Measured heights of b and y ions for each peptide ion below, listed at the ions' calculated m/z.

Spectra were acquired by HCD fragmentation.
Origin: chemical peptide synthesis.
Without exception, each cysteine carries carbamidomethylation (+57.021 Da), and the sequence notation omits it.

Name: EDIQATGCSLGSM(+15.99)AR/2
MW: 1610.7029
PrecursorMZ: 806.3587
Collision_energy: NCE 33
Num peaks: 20
175.119 12 y1
245.077 88 b2
246.156 9 y2
358.161 28 b3
393.191 9 y3
449.199 2 y8++
480.223 12 y4
486.219 16 b4
537.245 58 y5
557.257 17 b5
627.782 2 y12++
650.329 20 y6
658.304 5 b6
737.361 43 y7
897.392 28 y8
954.413 100 y9
1055.461 97 y10
1126.498 82 y11
1254.557 19 y12
1367.641 1 y13

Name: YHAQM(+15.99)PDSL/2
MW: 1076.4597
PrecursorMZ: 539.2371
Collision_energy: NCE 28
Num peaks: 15
110.071 1 H immonium
132.102 16 y1
219.134 31 y2
301.130 22 b2
324.134 10 b5++
372.167 9 b3
372.660 1 b6++
430.174 10 b7++
431.214 29 y4
473.690 21 b8++
500.225 21 b4
578.249 4 y5
647.261 100 b5
859.340 24 b7
946.372 16 b8

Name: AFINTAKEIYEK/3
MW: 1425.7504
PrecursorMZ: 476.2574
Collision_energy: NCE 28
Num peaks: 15
147.113 6 y1
219.113 14 b2
220.113 1 y3++
276.155 3 y2
439.219 5 y3
491.266 7 y8++
548.288 34 y9++
552.303 3 y4
604.830 100 y10++
678.364 33 y11++
681.345 4 y5
809.440 5 y6
880.477 5 y7
981.525 6 y8
1095.568 4 y9

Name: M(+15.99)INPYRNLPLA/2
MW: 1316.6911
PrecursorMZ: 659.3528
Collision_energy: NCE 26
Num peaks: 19
203.139 3 y2
261.127 31 b2
300.192 68 y3
375.170 24 b3
413.276 2 y4
453.219 13 b7++
472.272 2 y8++
509.761 33 b8++
529.293 2 y9++
558.287 26 b9++
614.829 6 b10++
683.420 4 y6
791.387 2 b6
846.483 2 y7
905.430 12 b7
943.536 62 y8
1018.514 100 b8
1057.579 48 y9
1170.663 2 y10

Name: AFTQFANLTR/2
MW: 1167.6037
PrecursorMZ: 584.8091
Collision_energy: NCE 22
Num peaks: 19
175.119 8 y1
219.113 38 b2
276.167 14 y2
320.160 20 b3
389.251 8 y3
425.233 12 y7++
448.219 10 b4
475.756 100 y8++
503.294 23 y4
549.291 13 y9++
574.331 60 y5
595.287 18 b5
666.325 6 b6
721.399 87 y6
780.367 3 b7
849.458 38 y7
893.452 6 b8
950.505 51 y8
994.499 3 b9

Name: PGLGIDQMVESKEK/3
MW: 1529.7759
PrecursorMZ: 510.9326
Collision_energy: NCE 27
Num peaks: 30
147.113 10 y1
155.081 19 b2
268.166 9 b3
276.155 5 y2
310.666 4 y5++
325.187 13 b4
360.200 21 y6++
404.250 5 y3
425.721 11 y7++
438.271 26 b5
489.750 10 y8++
491.282 31 y4
547.263 12 y9++
553.298 40 b6
603.805 5 y10++
620.325 100 y5
628.321 2 b12++
632.316 35 y11++
681.357 61 b7
688.858 26 y12++
692.842 5 b13++
717.369 63 y13++
719.393 84 y6
812.397 33 b8
850.434 31 y7
911.466 5 b9
978.492 4 y8
1040.508 2 b10
1093.519 7 y9
1263.625 1 y11

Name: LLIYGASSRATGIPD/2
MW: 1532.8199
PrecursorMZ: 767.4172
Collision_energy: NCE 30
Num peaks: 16
134.045 3 y1
227.175 37 b2
231.098 100 y2
340.259 9 b3
344.182 2 y3
503.323 1 b4
729.389 2 y7
816.421 4 y8
903.453 7 y9
974.490 5 y10
1031.512 21 y11
1133.631 3 b11
1190.653 11 b12
1194.575 22 y12
1303.737 37 b13
1307.659 7 y13

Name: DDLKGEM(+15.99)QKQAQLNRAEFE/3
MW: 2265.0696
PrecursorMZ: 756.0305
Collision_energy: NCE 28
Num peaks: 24
148.060 20 y1
231.061 20 b2
295.129 33 y2
344.145 13 b3
595.280 13 b10++
630.798 13 b11++
651.310 7 y5
667.347 13 y11++
751.369 13 b13++
765.353 33 y6
804.894 13 y13++
869.415 20 y14++
878.437 40 y7
886.441 13 b15++
897.926 100 y15++
921.960 7 b16++
933.398 13 b8
961.973 33 y16++
986.481 20 b17++
1006.495 40 y8
1060.016 7 b18++
1061.493 7 b9
1077.532 53 y9
1205.591 20 y10

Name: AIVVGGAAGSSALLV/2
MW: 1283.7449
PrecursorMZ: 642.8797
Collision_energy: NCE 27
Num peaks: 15
118.086 23 y1
185.128 62 b2
231.170 100 y2
284.197 80 b3
383.265 27 b4
440.287 9 b5
568.345 12 b7
639.382 19 b8
783.436 13 b10
870.468 20 b11
902.494 8 y11
941.505 49 b12
1001.563 6 y12
1054.589 77 b13
1167.673 8 b14

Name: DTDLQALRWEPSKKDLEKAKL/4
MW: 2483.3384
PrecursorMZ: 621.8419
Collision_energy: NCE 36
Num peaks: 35
132.102 16 y1
217.082 96 b2
260.197 67 y2
331.234 23 y3
332.109 79 b3
351.231 4 y6++
419.591 6 y11+++
445.193 10 b4
459.329 18 y4
472.792 24 y8++
536.840 11 y9++
573.251 2 b5
576.665 9 y14+++
580.356 5 y10++
588.372 11 y5
614.360 20 y15+++
628.882 74 y11++
638.039 60 y16+++
644.289 4 b6
680.725 72 y17+++
693.404 2 y12++
701.456 15 y6
718.420 55 y18+++
756.762 100 y19+++
785.089 2 b20+++
786.443 6 y13++
790.444 2 y20+++
816.483 26 y7
864.494 2 y14++
913.474 4 b8
944.578 17 y8
956.554 11 y16++
1013.516 15 b17++
1020.584 7 y17++
1256.757 4 y11

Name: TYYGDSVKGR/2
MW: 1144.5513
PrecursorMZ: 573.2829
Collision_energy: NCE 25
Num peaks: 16
175.119 1 y1
232.140 7 y2
265.118 53 b2
359.696 4 y7++
360.235 5 y3
428.182 9 b3
441.227 97 y8++
459.304 2 y4
485.203 2 b4
522.759 23 y9++
546.336 13 y5
600.230 4 b5
661.363 10 y6
718.384 51 y7
881.448 100 y8
1044.511 1 y9